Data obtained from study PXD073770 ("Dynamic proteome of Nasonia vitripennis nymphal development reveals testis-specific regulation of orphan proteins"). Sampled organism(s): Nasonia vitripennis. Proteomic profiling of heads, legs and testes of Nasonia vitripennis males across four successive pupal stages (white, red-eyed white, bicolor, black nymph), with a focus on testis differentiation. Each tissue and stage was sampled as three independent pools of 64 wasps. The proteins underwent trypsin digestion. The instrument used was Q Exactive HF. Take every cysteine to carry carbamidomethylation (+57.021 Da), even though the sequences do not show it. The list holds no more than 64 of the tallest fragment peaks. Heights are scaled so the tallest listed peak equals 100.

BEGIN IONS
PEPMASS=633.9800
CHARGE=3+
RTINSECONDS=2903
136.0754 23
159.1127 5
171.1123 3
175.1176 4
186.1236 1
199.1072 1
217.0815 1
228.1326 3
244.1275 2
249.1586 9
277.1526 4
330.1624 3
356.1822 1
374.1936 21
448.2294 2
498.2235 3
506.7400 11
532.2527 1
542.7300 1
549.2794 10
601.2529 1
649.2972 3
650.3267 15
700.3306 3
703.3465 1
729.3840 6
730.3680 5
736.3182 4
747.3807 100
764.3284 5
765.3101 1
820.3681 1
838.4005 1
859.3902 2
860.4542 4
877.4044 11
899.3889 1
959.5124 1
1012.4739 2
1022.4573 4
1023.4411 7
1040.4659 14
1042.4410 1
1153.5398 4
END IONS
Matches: {"LYDKEGNGYIPTTCLR": 0.99}
Chemical formula: C83H130N22O27S
Precursor mass error: -0.8 ppm
Cleavages seen: 9 of 15
Neutral mass: 1898.918 Da
Stretches of unproven order: L1-Y2, D3-N7, C14-L15
Fragment annotation: immonium Y (136.0754), internal PT-CO (171.1123), y1 (175.1176), internal PT (199.1072), internal DK (244.1275), a2 (249.1586), b2 (277.1526), y6 2+ (374.1936), y3 (448.2294), y4-NH3 (532.2527), y4 (549.2794), y5 (650.3267), y6-H2O (729.3840), y6-NH3 (730.3680), y6 (747.3807), b7 (820.3681), b8-H2O (859.3902), y7 (860.4542), b8 (877.4044), a9 (1012.4739), b9-H2O (1022.4573), b9-NH3 (1023.4411), b9 (1040.4659), b10 (1153.5398)